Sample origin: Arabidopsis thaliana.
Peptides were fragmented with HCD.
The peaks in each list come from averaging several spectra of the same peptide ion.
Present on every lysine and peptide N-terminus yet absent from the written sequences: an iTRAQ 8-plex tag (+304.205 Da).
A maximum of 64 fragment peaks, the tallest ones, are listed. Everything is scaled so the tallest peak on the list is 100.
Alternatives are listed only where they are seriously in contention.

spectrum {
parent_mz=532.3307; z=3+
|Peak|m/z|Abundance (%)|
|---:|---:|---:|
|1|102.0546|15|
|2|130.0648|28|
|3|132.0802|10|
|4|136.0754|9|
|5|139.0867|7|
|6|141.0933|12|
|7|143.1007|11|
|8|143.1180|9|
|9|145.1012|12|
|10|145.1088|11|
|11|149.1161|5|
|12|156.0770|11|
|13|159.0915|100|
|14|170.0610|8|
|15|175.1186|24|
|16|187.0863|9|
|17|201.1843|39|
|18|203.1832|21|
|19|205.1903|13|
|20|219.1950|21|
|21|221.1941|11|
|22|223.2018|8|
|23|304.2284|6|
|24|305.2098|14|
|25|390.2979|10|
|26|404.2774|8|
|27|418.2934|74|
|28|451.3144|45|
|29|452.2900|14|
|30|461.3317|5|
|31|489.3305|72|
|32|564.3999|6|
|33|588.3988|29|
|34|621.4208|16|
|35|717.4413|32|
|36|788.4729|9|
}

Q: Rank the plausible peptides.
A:
- LAVEAWGLK (confidence 99%)

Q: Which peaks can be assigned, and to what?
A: 102.0546 -> imm. E; 159.0915 -> imm. W; 305.2098 -> whole tag; 390.2979 -> a(1); 418.2934 -> b(1); 451.3144 -> y(1); 461.3317 -> a(2); 489.3305 -> b(2); 564.3999 -> y(2); 588.3988 -> b(3); 621.4208 -> y(3); 717.4413 -> b(4); 788.4729 -> b(5)

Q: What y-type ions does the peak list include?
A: y1, y2 and y3.

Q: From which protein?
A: Serine--glyoxylate aminotransferase (AGT1, Q56YA5), residues 287 to 295.

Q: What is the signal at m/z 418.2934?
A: The ion b(1) gives the peak at m/z 418.2934; it corresponds to the first residue (L), charge 1+.

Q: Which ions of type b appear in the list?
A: b1, b2, b3, b4 and b5.